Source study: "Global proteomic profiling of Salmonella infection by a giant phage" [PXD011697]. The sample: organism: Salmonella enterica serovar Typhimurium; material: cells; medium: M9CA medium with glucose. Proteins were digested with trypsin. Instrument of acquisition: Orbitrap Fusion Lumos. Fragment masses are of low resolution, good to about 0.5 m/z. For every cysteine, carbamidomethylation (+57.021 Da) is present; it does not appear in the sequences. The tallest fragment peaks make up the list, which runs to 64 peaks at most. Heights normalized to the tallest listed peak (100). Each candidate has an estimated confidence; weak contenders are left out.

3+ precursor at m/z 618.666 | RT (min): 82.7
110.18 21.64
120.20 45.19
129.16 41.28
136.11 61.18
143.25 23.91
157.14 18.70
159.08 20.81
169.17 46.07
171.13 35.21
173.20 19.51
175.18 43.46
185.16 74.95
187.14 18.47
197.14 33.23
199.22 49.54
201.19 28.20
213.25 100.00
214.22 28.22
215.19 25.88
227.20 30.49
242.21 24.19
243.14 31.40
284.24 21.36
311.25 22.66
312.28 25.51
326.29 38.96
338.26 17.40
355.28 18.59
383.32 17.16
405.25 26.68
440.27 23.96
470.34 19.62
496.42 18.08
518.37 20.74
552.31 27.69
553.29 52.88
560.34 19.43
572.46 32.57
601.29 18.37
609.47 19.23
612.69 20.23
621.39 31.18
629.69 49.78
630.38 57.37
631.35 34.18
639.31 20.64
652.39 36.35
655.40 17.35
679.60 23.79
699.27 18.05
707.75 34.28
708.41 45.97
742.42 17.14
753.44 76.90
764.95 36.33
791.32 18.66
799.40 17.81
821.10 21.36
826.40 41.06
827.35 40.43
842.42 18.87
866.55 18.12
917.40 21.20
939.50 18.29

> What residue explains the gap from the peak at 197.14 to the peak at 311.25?
Between the peaks lies a gap of 114.11, matching asparagine (N), for which the residue mass is 114.04.

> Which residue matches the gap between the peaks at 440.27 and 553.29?
Delta = 113.02; match: leucine or isoleucine (L/I) (residue mass 113.08).

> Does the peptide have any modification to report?
Negative.

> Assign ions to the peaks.
110.18: immonium H, 136.11: immonium Y, 169.17: a2, 175.18: y1, 197.14: b2, 311.25: b3, 312.28: y2, 440.27: y3, 553.29: y4, 612.69: precursor-H2O+++, 639.31: b6, 652.39: y5, 707.75: b13++, 753.44: y6, 866.55: y7, 917.40: b8

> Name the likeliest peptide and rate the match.
PVNQSIYDALTVLQHR - 99%

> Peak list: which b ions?
b2, b3, b6, b8 and b13.

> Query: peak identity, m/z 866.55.
Ion: y7. m/z: 866.55. Corresponds to the last 7 residues (LTVLQHR), charge 1+.

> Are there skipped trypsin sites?
It has none.